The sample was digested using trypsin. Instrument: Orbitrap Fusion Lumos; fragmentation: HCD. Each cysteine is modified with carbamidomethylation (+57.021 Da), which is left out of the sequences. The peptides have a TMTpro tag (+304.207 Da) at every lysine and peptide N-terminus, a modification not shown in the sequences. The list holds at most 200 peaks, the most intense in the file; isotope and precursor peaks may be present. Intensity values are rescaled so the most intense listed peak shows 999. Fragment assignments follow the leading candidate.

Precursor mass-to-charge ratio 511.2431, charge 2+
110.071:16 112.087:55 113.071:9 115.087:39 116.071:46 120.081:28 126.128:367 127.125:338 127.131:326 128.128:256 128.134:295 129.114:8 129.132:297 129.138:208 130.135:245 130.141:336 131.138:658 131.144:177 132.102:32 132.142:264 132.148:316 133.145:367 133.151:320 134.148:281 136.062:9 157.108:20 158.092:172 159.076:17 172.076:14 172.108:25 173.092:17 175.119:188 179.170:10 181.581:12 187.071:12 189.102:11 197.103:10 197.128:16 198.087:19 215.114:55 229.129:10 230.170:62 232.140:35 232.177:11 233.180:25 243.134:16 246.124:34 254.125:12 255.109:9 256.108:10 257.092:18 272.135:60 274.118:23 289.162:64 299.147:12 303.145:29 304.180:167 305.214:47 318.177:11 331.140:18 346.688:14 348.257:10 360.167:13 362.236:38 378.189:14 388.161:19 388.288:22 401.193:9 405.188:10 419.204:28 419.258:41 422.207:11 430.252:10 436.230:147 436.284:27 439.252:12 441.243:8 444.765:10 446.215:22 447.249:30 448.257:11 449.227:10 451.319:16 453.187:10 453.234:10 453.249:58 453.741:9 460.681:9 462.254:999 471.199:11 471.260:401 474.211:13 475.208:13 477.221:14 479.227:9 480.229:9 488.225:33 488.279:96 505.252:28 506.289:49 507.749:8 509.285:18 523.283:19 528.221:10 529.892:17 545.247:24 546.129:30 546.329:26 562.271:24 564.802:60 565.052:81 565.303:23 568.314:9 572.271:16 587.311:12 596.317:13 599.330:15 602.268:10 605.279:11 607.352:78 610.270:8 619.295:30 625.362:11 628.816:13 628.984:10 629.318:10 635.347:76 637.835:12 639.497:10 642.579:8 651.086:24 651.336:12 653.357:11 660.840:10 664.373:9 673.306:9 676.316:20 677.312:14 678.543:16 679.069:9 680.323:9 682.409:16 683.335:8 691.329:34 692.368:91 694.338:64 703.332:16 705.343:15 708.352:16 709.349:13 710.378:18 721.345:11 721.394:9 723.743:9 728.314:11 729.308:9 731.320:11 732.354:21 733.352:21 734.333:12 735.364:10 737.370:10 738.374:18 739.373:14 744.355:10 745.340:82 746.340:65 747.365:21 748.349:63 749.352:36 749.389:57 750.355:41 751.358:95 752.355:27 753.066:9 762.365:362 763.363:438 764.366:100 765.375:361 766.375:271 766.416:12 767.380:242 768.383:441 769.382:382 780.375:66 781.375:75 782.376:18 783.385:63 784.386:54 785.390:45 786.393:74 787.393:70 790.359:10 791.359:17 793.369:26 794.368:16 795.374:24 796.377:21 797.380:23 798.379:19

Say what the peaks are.
immonium R-NH3: 112.087
immonium F: 120.081
reporter ion: 126.128
reporter ion: 127.125
reporter ion: 127.131
reporter ion: 128.128
reporter ion: 128.134
immonium R: 129.114
reporter ion: 129.132
reporter ion: 129.138
reporter ion: 130.135
reporter ion: 130.141
reporter ion: 131.138
reporter ion: 131.144
reporter ion: 132.142
reporter ion: 132.148
reporter ion: 133.145
reporter ion: 133.151
reporter ion: 134.148
y1-H2O: 157.108
y1-NH3: 158.092
y1: 175.119
y2-NH3: 215.114
y2: 232.140
y3-NH3: 272.135
y3: 289.162
tag ion: 305.214
b1: 362.236
y4-NH3: 419.204
b2: 419.258
y4: 436.230
precursor-H3PO4²⁺: 462.254
b3-H3PO4: 488.279
y5-H3PO4: 505.252
y6-H3PO4: 562.271
b4-H3PO4: 635.347
b5-H3PO4: 692.368
b6-H3PO4: 749.389

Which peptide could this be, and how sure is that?
GGS(ph)FGGR, probability 0.99

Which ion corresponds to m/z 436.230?
The annotation at m/z 436.230 is y4, which stands for the last 4 residues (FGGR), charge 1+.

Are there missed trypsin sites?
It has none.

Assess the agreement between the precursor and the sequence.
That is an error of +0.2 ppm, since the calculated m/z is 511.2430.

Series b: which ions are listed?
b1 and b2.